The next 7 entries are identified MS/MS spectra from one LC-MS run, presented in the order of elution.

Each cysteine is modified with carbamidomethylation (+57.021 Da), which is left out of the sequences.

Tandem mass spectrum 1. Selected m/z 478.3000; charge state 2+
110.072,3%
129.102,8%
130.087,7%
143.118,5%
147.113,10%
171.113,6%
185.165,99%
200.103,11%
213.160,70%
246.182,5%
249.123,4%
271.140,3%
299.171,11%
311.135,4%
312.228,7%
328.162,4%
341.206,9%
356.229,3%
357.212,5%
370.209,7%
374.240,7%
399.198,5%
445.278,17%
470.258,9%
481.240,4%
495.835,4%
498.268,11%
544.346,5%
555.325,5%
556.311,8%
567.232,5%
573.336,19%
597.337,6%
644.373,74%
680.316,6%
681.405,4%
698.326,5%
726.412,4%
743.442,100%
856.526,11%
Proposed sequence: VLVAQAQVK
Confidence: 99%
Share of listed intensity explained: 86%; Protein's organism: Homo sapiens
Ions assigned:
y1+ 147.113
y2+ 246.182
y3+ 374.240
y4+ 445.278
y5+ 573.336
y6+ 644.373
y7+ 743.442
y8+ 856.526
b2+ 213.160
b3+ 312.228
y1-H2O+ 129.102
y1-NH3+ 130.087
y3-H2O+ 356.229
y3-NH3+ 357.212
y5-NH3+ 556.311
y7-NH3+ 726.412
a2+ 185.165
int. VA-CO 143.118
int. VA 171.113
int. AQ 200.103
int. AQA 271.140
int. VAQ 299.171
int. QAQ 328.162
int. VAQA 370.209
int. AQAQ 399.198

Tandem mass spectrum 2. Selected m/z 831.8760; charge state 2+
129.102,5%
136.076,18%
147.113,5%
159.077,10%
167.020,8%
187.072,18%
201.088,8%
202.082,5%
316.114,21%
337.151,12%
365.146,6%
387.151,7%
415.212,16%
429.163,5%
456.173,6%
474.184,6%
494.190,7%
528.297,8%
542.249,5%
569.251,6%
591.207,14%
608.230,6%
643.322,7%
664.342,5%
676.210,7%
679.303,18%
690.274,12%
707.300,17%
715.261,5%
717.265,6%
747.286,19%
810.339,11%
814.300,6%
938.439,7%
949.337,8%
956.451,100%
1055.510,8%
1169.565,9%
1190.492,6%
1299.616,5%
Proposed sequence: SGGYENVPTDDIHMK
Confidence: 99%
Share of listed intensity explained: 63%; Protein's organism: Homo sapiens
Ions assigned:
y1+ 147.113
y3+ 415.212
y4+ 528.297
y5+ 643.322
y8+ 956.451
y9+ 1055.510
y10+ 1169.565
b3+ 202.082
b4+ 365.146
b5+ 494.190
b6+ 608.230
b7+ 707.300
y1-H2O+ 129.102
y8-H2O+ 938.439
b6-NH3+ 591.207
b7-NH3+ 690.274
a4+ 337.151
a7+ 679.303
int. PTDD 429.163
int. PTDDI 542.249
Y immonium 136.076

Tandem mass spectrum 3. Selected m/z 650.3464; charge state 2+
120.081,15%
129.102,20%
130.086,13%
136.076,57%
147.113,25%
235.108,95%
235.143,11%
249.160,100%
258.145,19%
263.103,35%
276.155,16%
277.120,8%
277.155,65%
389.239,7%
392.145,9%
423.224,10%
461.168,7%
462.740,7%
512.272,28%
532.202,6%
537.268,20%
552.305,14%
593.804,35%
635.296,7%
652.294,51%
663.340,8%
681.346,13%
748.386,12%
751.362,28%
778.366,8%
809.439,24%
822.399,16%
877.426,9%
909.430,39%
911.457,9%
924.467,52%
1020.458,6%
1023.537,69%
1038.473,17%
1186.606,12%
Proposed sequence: LYVDKEYLEK
Confidence: 99%
Share of listed intensity explained: 60%; Protein's organism: Homo sapiens
Ions assigned:
y1+ 147.113
y2+ 276.155
y3+ 389.239
y4+ 552.305
y5+ 681.346
y6+ 809.439
y7+ 924.467
y7++ 462.740
y8+ 1023.537
y8++ 512.272
y9+ 1186.606
y9++ 593.804
b2+ 277.155
b6+ 748.386
b7+ 911.457
y1-H2O+ 129.102
y1-NH3+ 130.086
y2-H2O+ 258.145
y5-H2O+ 663.340
a2+ 249.160
Y immonium 136.076

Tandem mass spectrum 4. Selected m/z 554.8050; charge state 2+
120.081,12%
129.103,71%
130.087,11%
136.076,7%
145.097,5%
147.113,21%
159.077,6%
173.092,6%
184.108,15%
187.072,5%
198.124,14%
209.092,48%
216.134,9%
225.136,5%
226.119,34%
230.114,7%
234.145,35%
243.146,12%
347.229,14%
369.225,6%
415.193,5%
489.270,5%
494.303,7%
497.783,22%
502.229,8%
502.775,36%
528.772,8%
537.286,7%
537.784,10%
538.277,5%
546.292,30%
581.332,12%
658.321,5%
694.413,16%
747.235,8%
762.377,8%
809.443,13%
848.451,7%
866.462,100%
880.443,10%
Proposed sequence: NKGDLSFLSK
Confidence: 99%
Share of listed intensity explained: 68%; Protein's organism: Homo sapiens
Ions assigned:
y1+ 147.113
y2+ 234.145
y3+ 347.229
y4+ 494.303
y5+ 581.332
y6+ 694.413
y7+ 809.443
y8+ 866.462
y9++ 497.783
b2+ 243.146
b4+ 415.193
b7+ 762.377
y1-H2O+ 129.103
y1-NH3+ 130.087
y2-H2O+ 216.134
y8-H2O+ 848.451
y9-NH3++ 489.270
b2-H2O+ 225.136
b2-NH3+ 226.119
prec-NH3++ 546.292
F immonium 120.081

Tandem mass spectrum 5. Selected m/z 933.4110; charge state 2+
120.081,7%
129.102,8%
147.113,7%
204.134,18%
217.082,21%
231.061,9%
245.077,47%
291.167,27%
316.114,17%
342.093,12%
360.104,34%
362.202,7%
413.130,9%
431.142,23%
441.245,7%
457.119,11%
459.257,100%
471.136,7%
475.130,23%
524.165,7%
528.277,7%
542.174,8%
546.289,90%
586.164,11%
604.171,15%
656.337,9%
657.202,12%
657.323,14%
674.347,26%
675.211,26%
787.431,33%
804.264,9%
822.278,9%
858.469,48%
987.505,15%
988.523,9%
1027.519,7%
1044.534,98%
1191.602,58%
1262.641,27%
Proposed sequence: DEDDEAFGEALQSPASGK
Confidence: 99%
Share of listed intensity explained: 95%; Protein's organism: Homo sapiens
Ions assigned:
y1+ 147.113
y2+ 204.134
y3+ 291.167
y4+ 362.202
y5+ 459.257
y6+ 546.289
y7+ 674.347
y8+ 787.431
y9+ 858.469
y10+ 987.505
y11+ 1044.534
y12+ 1191.602
y13+ 1262.641
b2+ 245.077
b3+ 360.104
b4+ 475.130
b5+ 604.171
b6+ 675.211
b7+ 822.278
y1-H2O+ 129.102
y5-H2O+ 441.245
y6-H2O+ 528.277
y7-H2O+ 656.337
y7-NH3+ 657.323
b3-H2O+ 342.093
b4-H2O+ 457.119
b5-H2O+ 586.164
b6-H2O+ 657.202
b7-H2O+ 804.264
a2+ 217.082
int. DD 231.061
int. DEA 316.114
int. DDEA 431.142
F immonium 120.081

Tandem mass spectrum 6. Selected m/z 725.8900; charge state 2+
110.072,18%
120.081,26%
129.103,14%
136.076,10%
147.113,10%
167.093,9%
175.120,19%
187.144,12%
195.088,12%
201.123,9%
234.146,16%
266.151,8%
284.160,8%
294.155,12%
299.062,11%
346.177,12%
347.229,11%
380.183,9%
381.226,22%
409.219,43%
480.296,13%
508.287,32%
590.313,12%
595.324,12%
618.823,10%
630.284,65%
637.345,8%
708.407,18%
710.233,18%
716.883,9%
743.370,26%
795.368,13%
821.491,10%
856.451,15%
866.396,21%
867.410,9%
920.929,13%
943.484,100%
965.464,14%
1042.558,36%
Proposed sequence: TLGHVSLLPENDR
Confidence: 99%
Share of listed intensity explained: 69%; Protein's organism: Homo sapiens
Ions assigned:
y1+ 175.120
y5+ 630.284
y6+ 743.370
y7+ 856.451
y8+ 943.484
y9+ 1042.558
y10++ 590.313
y11++ 618.823
b4+ 409.219
b5+ 508.287
b6+ 595.324
b7+ 708.407
b8+ 821.491
a2+ 187.144
a4+ 381.226
a5+ 480.296
prec-H2O++ 716.883
int. GH-CO 167.093
int. GH 195.088
int. SL 201.123
int. GHV 294.155
H immonium 110.072

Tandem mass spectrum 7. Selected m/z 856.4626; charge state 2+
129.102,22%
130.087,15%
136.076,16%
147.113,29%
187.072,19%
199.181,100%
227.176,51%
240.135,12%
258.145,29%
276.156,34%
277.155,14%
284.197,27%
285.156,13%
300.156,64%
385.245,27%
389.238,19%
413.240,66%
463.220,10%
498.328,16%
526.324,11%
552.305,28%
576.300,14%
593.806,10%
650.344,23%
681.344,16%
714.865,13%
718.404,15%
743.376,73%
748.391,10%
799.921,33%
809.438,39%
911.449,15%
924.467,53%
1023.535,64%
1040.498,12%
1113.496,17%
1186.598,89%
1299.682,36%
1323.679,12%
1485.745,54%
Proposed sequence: LLGELYVDKEYLEK
Confidence: 99%
Share of listed intensity explained: 91%; Protein's organism: Homo sapiens
Ions assigned:
y1+ 147.113
y2+ 276.156
y3+ 389.238
y4+ 552.305
y5+ 681.344
y6+ 809.438
y7+ 924.467
y8+ 1023.535
y9+ 1186.598
y9++ 593.806
y10+ 1299.682
y10++ 650.344
y11++ 714.865
y12+ 1485.745
y12++ 743.376
y13++ 799.921
b2+ 227.176
b3+ 284.197
b4+ 413.240
b5+ 526.324
b11+ 1323.679
y1-H2O+ 129.102
y1-NH3+ 130.087
y2-H2O+ 258.145
a2+ 199.181
a4+ 385.245
a5+ 498.328
int. GE 187.072
int. LY 277.155
int. LGE 300.156
int. GELY 463.220
Y immonium 136.076

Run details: The origin of the sample is Homo sapiens. How were the ions fragmented? By HCD.